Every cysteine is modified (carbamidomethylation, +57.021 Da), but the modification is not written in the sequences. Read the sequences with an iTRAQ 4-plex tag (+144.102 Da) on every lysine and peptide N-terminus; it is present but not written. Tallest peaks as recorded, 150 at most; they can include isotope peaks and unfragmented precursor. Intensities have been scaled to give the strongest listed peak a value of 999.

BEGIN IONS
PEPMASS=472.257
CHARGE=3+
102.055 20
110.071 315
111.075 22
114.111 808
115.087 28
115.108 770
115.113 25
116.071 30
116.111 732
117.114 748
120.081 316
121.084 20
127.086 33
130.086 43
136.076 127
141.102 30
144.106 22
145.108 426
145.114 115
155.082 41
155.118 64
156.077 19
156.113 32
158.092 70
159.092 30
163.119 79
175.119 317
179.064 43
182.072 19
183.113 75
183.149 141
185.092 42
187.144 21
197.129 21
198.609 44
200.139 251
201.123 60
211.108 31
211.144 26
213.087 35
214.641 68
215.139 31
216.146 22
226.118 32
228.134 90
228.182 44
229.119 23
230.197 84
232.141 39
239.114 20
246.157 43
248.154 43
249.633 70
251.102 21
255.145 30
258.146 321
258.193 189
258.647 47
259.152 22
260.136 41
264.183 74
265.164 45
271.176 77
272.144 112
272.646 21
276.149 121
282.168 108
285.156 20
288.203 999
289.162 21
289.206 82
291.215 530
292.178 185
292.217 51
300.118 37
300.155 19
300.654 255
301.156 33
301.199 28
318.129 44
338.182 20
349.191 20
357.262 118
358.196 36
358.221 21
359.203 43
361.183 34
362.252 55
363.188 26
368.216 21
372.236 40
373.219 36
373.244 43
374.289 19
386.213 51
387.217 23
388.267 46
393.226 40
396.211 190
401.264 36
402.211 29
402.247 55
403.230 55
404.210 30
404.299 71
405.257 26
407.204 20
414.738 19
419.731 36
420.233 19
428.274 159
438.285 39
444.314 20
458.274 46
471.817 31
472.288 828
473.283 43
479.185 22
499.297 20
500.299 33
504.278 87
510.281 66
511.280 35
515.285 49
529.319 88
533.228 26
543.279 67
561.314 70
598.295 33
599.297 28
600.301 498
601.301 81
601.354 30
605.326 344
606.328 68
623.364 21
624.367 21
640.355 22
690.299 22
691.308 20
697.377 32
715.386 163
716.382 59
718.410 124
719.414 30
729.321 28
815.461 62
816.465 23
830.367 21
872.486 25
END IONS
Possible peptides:
1. HNFGPITTDIR (99%)
Formula: C60[13C]3H99N18[15N]O18; Calculated mass: 1413.7486 Da; Matched intensity: 57%; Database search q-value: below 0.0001; From protein: Mitochondrial peptide methionine sulfoxide reductase (Msra, Q9D6Y7); Protein's organism: Mus musculus; Observed mass: 1413.749 Da; Residues the ladder does not order: none
Assigned peaks: 175.119 = y1 | 288.203 = y2 | 403.230 = y3 | 504.278 = y4 | 605.326 = y5 | 718.410 = y6 | 815.461 = y7 | 872.486 = y8 | 510.281 = y9²⁺ | 282.168 = b1 | 396.211 = b2 | 198.609 = b2²⁺ | 543.279 = b3 | 272.144 = b3²⁺ | 600.301 = b4 | 300.654 = b4²⁺ | 158.092 = y1-NH3 | 271.176 = y2-NH3 | 368.216 = a2 | 515.285 = a3 | 127.086 = internal-GP-CO | 155.082 = internal-GP | 183.149 = internal-PI-CO | 187.144 = internal-IT-CO | 197.129 = internal-IT-H2O | 201.123 = internal-DI-CO | 211.144 = internal-PI | 215.139 = internal-IT | 229.119 = internal-DI | 300.118 = internal-TTD-H2O | 318.129 = internal-TTD | 110.071 = immonium H | 120.081 = immonium F | 145.108 = intact tag | 114.111 = reporter ion | 115.108 = reporter ion | 115.113 = reporter ion | 116.111 = reporter ion | 117.114 = reporter ion | 111.075 = immonium H isotope | 121.084 = immonium F isotope | 272.646 = b3²⁺ isotope | 289.206 = y2 isotope | 301.156 = b4²⁺ isotope | 601.301 = b4 isotope | 606.328 = y5 isotope | 719.414 = y6 isotope | 816.465 = y7 isotope

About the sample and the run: Organism: Mus musculus. Sample details: material: sperm; itraq mix: Cmtm4 knockout and wild type. Digestion: trypsin. Recorded on Q Exactive.